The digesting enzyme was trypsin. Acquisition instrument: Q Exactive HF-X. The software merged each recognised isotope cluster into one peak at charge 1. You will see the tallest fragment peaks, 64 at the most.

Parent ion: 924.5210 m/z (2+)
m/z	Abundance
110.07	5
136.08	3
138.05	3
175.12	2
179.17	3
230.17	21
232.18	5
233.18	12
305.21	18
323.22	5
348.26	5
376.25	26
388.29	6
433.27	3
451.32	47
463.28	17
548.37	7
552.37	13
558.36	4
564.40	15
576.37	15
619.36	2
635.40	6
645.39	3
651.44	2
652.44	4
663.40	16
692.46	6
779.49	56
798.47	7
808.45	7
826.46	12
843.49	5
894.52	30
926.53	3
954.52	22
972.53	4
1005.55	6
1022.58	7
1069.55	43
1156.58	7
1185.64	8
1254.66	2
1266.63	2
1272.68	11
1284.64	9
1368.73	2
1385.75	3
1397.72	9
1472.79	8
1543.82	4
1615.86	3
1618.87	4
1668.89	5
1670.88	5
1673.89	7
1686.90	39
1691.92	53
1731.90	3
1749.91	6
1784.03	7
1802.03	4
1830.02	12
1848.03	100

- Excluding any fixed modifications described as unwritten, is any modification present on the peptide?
  Yes. Reportable: a TMTpro tag on the N-terminus, deamidation on N7 and a TMTpro tag on K11.

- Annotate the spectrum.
  136.08,Imm-Y
305.21,cleaved tag
348.26,a1
376.25,b1
451.32,y1
463.28,b2
548.37,a3
558.36,b3-H2O
564.40,y2
576.37,b3
635.40,a4
645.39,b4-H2O
663.40,b4
692.46,y3
779.49,y4
798.47,a5
808.45,b5-H2O
826.46,b5
894.52,y5
926.53,a6
954.52,b6
1005.55,y6-NH3
1022.58,y6
1069.55,b7
1156.58,b8
1185.64,y7
1254.66,y8-H2O
1266.63,b9-H2O
1272.68,y8
1284.64,b9
1368.73,y9-NH3
1385.75,y9
1397.72,b10
1472.79,y10
1848.03,precursor

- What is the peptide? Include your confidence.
  (+304.21)-ASLSYQN(+0.98)SQLK(+304.21)
Confidence: 99%